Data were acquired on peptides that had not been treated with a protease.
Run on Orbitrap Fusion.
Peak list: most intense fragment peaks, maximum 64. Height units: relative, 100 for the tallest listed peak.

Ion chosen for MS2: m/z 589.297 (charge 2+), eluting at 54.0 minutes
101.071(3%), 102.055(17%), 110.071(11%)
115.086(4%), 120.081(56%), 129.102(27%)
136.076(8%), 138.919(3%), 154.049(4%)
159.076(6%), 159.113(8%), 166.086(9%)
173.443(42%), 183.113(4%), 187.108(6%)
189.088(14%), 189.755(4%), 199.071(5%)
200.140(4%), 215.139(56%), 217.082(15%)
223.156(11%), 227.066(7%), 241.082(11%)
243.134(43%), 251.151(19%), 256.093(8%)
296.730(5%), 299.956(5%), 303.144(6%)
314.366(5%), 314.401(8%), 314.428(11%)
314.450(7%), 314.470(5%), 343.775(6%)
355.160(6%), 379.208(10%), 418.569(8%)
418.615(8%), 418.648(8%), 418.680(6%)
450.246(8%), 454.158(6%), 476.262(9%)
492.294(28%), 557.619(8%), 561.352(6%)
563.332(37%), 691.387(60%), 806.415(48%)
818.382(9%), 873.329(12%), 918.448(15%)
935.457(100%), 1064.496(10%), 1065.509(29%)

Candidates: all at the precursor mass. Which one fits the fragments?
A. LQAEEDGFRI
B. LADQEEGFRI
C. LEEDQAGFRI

Answer: C
How many b and y ions does each candidate match? 2 for A, 2 for B and 7 for C.

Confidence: confident
Ions assigned: 101.071 [Imm-Q] | 102.055 [Imm-E] | 120.081 [Imm-F] | 215.139 [a2] | 243.134 [b2] | 492.294 [y4] | 563.332 [y5] | 691.387 [y6] | 806.415 [y7] | 935.457 [y8] | 1064.496 [y9]